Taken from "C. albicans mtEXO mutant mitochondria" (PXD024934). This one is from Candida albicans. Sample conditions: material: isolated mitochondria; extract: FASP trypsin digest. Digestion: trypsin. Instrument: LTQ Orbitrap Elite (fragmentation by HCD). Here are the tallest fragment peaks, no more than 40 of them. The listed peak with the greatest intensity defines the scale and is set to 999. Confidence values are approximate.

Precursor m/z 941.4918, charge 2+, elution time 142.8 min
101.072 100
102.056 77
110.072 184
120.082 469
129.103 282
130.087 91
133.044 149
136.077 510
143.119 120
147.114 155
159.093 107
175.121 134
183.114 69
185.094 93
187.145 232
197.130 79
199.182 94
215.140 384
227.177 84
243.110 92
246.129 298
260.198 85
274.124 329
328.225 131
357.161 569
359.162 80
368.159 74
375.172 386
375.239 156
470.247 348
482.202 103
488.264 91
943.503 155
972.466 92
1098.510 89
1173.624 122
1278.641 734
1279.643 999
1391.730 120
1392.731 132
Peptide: TLLLTEISTEYLQDDK, probability 0.90
Molecular formula: C83H136N18O31
Error: +3.8 ppm
Bonds covered: 4 of 15
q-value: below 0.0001
Protein: Phm7p (PHM7, A0A1D8PI19)
Protein positions: 196-211
Measured neutral mass: 1880.969 Da
Peak labels: 136.077 is imm. Y, 215.140 is b2, 129.103 is y1-H2O, 187.145 is a2, 147.114 is y1, 328.225 is b3, 101.072 is imm. Q, 130.087 is y1-NH3, 1098.510 is y9, 359.162 is y3-H2O, 197.130 is b2-H2O, 102.056 is imm. E